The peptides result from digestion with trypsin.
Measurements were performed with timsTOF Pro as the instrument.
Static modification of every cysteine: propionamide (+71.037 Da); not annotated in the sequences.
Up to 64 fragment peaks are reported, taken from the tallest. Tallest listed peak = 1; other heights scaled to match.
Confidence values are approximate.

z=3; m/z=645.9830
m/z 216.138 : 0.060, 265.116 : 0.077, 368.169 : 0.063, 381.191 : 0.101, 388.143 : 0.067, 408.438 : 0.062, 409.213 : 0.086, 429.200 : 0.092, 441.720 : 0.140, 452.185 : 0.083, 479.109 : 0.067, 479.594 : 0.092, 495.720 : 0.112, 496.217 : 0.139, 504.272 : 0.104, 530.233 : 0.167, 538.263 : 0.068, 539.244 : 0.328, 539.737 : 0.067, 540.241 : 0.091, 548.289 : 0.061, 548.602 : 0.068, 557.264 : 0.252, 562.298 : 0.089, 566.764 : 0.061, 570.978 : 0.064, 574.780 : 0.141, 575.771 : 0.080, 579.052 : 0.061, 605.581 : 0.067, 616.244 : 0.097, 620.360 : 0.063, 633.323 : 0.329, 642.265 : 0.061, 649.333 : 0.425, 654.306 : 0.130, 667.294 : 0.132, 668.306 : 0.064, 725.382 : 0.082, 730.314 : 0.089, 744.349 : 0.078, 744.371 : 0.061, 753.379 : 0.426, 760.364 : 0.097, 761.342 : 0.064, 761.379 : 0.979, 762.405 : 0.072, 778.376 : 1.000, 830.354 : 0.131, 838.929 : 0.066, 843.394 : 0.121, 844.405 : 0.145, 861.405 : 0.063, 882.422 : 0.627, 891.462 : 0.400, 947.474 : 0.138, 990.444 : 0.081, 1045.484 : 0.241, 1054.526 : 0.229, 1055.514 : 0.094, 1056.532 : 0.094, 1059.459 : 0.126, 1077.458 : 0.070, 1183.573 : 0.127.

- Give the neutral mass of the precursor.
  Applying (m/z − 1.00728) × 3 yields 1934.927 Da.

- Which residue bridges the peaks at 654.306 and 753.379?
  Subtraction gives 99.073, which matches the residue mass of valine (V) (99.068).

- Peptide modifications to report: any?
  Nope.

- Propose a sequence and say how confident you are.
  SKPEDPVEYLESCLQK - 99%

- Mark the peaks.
  b2 216.138, b8^2 441.720, b5-H2O 539.244, b5 557.264, y4 562.298, y5 649.333, b6 654.306, int(PEDPVE) 667.294, a7 725.382, b7 753.379, y6-H2O 760.364, y6-NH3 761.342, y6 778.376, b8 882.422, y7 891.462, b9 1045.484, y8 1054.526, y9 1183.573